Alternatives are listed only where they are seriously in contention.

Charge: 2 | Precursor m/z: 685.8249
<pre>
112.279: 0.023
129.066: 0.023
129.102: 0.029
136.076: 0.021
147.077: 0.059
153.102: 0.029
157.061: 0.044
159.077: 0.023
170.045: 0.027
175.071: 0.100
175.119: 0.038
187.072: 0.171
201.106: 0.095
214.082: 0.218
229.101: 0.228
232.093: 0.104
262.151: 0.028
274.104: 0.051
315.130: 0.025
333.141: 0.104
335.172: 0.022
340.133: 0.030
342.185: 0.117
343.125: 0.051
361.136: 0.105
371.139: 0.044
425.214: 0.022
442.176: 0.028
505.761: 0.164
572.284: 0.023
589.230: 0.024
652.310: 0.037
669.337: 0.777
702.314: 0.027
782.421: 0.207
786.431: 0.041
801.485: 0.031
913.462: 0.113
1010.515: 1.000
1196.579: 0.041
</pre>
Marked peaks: y1 +R 175.119, y2 +S 262.151, y3 +Y 425.214, y4 +F 572.284, y5 +P 669.337, y6 +L 782.421, y7 +M 913.462, y8 +P 1010.515, y8++ 505.761, y10 +GE 1196.579, b2 +SS 175.071, b3 +G 232.093, b4 +E 361.136, b6 +PM 589.230, b7 +L 702.314, y5-NH3 652.310, b2-H2O 157.061, b3-H2O 214.082, b4-H2O 343.125, a2 147.077, a4 333.141, int. GE-CO 159.077, int. GE 187.072, int. PM-CO 201.106, int. PM 229.101, int. SGE 274.104, int. PML 342.185, imm Y 136.076
Potential peptides:
- SSGEPMLPFYSR: high
Formula: C61H91N15O19S
Theoretical neutral mass: 1369.6336 Da
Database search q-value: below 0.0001
Organism: Sulfurospirillum multivorans
Neutral mass: 1369.635 Da

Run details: Species listed for the study: Sulfurospirillum multivorans and Sulfurospirillum cavolei NBRC 109482. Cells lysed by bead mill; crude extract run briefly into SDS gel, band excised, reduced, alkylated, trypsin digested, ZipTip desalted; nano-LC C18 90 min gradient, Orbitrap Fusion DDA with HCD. Experimental condition: material: cells; extract: crude extract, short SDS gel cleanup. The enzyme used for digestion was trypsin. Precursors were fragmented using HCD; instrument: Orbitrap Fusion.